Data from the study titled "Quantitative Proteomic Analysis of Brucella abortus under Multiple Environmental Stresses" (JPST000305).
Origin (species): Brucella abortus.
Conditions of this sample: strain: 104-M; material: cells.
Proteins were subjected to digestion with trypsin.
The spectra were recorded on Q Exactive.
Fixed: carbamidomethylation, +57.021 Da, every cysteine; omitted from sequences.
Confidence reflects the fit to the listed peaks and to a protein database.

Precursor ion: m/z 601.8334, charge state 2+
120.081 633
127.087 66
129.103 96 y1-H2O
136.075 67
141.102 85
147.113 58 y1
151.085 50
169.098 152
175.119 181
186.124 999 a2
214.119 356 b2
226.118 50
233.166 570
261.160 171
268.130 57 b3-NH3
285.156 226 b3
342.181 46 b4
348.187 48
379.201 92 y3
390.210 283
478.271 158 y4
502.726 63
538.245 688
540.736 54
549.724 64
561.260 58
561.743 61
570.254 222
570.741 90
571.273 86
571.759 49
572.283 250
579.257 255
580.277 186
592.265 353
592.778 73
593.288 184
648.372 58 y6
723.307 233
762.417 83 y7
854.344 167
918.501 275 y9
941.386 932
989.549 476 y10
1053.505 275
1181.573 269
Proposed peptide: NVAGVNGLVMTK 0.99
Formula: C51H91N15O16S; Theoretical neutral mass: 1201.6489 Da; Precursor error: +2.8 ppm; Intensity explained: 30%; Backbone bonds with an ion: 8 of 11; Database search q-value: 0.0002; Source protein: Signal recognition particle receptor FtsY (ftsY, Q57AW4); Position in protein: 403-414; Precursor neutral mass: 1201.652 Da